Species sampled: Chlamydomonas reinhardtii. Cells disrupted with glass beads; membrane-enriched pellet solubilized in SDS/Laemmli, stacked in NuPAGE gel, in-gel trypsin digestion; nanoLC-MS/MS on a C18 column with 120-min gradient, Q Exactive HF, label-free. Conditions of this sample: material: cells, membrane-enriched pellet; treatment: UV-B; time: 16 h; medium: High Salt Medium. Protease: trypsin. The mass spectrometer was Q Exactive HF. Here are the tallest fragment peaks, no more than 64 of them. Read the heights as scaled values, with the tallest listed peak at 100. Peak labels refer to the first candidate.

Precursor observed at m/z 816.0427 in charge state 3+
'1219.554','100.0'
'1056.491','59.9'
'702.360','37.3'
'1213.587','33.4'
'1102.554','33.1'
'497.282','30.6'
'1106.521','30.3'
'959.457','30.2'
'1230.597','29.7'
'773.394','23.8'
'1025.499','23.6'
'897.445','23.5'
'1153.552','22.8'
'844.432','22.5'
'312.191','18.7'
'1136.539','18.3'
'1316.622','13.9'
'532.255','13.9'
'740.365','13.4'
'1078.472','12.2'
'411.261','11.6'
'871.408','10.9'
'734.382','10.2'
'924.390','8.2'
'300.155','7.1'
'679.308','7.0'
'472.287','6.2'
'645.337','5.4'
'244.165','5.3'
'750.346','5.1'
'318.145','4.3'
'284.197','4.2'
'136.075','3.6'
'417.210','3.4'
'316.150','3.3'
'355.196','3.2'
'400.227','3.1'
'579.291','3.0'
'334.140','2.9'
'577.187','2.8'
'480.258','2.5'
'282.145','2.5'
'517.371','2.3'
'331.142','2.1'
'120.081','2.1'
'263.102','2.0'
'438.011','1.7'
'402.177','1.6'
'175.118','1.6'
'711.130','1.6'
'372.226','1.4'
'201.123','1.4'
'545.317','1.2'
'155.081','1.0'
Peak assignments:
244.165	y2 +PK
372.226	y3 +Q
532.255	y4 +C(+57.02)
645.337	y5 +I
702.360	y6 +G
773.394	y7 +A
844.432	y8 +A
959.457	y9 +D
1106.521	y10 +F
924.390	b8
1078.472	b10 +PG
355.196	y3-NH3
318.145	internal-PGY
331.142	internal-GIC(+57.02)
334.140	internal-FDA
402.177	internal-IC(+57.02)Q
417.210	internal-PGYV
679.308	internal-PGYVFD
120.081	imm. F
136.075	imm. Y
Candidates, best first:
1. TSLNNYC(+57.02)APGYVFDAAGIC(+57.02)QPK	0.99
PTMs: carbamidomethylation on C7 and carbamidomethylation on C19; Error: -1.2 ppm; Explained intensity: 30%; Bonds covered: 11 of 21; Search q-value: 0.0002; Order taken from the database: T1-A8, P9-G10, Y11-V12, P21-K22
Likely also present: SLDYQQYFDSPLR/2 at m/z 816.39, with y1 175.118, b2 201.123, b3 316.150, y4 472.287, y6 734.382, y7 897.445, y8 1025.499, y10 1316.622